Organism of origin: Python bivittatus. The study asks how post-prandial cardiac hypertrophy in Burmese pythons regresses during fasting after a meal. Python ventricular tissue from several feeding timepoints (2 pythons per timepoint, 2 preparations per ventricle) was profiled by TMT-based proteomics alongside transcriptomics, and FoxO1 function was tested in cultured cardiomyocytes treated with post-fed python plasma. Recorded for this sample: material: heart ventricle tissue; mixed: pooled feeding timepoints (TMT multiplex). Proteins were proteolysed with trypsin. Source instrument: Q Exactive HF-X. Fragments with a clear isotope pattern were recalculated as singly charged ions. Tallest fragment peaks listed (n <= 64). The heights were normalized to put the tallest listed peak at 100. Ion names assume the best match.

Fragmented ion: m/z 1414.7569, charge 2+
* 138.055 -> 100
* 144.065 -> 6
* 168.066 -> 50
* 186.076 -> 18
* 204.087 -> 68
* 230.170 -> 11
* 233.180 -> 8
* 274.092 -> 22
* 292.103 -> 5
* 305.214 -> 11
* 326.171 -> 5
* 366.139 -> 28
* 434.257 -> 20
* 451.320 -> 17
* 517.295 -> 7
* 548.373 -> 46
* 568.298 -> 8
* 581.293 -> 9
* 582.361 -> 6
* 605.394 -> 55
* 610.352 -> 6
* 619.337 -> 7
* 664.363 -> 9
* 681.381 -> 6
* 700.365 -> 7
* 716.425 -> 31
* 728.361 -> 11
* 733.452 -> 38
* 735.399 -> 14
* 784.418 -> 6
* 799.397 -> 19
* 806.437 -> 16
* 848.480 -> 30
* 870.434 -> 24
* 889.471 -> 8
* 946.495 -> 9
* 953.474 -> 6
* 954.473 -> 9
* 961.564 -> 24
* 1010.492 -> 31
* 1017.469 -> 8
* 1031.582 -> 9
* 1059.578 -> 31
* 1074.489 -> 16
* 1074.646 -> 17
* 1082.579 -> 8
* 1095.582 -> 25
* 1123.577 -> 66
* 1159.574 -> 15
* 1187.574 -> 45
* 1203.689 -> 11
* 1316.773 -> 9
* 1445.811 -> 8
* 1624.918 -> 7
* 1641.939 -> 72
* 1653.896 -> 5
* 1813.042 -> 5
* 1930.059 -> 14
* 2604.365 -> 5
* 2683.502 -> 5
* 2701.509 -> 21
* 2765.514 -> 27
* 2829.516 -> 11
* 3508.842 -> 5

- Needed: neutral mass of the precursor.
  Using (m/z − 1.00728) × 2, the mass is 2827.499 Da.

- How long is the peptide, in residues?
  The peptide is 20 residues long.

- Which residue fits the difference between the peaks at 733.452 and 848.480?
  That is a gap of 115.028, so it matches aspartate (D) (residue mass 115.027).

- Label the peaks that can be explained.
  451.32  y1
548.37  y2
605.39  y3
733.45  y4
848.48  y5
961.56  y6
1074.65  y7
1203.69  y8
1316.77  y9
1445.81  y10
1641.94  y12
434.26  b1
581.29  b2
728.36  b3
799.40  b4
870.43  b5
1017.47  b6
1074.49  b7
1187.57  b8
716.43  y4-NH3
1624.92  y12-NH3
517.30  b2-CH4SO
664.36  b3-CH4SO
735.40  b4-CH4SO
806.44  b5-CH4SO
953.47  b6-CH4SO
1010.49  b7-CH4SO
1123.58  b8-CH4SO
700.37  a3
1159.57  a8
326.17  int PVE
568.30  int PVEIE
681.38  int PVEIEI
305.21  cleaved tag

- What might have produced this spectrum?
  [+304.2071]-EM[+15.9949]FAAM[+15.9949]GIPVEIEILDQGPK[+304.2071]
ID confidence: 99%

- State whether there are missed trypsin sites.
  No site was missed.

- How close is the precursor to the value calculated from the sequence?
  The m/z calculates to 1414.7571, so the error is -0.2 ppm.

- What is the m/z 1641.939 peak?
  The peak at m/z 1641.939 is y12: the last 12 residues (PVEIEILDQGPK), charge 1+.